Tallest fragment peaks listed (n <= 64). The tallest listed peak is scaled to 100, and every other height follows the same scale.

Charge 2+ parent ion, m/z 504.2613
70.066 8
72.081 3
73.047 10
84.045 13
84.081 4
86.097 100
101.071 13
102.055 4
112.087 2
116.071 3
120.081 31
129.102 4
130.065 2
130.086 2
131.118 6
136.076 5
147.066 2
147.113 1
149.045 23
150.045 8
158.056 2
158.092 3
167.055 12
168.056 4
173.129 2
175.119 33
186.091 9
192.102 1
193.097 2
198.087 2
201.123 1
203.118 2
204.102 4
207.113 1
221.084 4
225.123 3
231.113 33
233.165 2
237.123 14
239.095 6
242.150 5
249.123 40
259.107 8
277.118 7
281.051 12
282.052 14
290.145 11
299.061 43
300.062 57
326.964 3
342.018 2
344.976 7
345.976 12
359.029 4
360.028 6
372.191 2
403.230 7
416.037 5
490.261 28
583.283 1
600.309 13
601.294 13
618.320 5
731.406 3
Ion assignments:
y1 175.119
y2 290.145
y3 403.230
y4 490.261
y5 618.320
y6 731.406
b2 277.118
y1-NH3 158.092
y4-NH3^2 237.123
y5-H2O 600.309
y5-NH3 601.294
b2-H2O 259.107
b3-H2O 372.191
a1 102.055
a2 249.123
int. SI-CO 173.129
int. SI 201.123
int. LQ 242.150
E-H2O immonium 84.045
L/I immonium 86.097
Q immonium 101.071
R-NH3 immonium 112.087
F immonium 120.081
Ranking:
1. EFLQSIDR (99%)
Modified residues: none; Formula: C44H70N12O15; Theoretical neutral mass: 1006.5084 Da; Backbone bonds with an ion: 6 of 7; Protein match: Beta sliding clamp (dnaN, A0A0B6AHH8); Residues: 270-277; Order not fixed by the main ion series: E1-F2

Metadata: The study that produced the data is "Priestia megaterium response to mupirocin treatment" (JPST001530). Organism: Priestia megaterium NBRC 15308 = ATCC 14581. The sample: strain: NBRC 15308 (ATCC 14581). Digestion: trypsin. What were the spectra measured on? Q Exactive.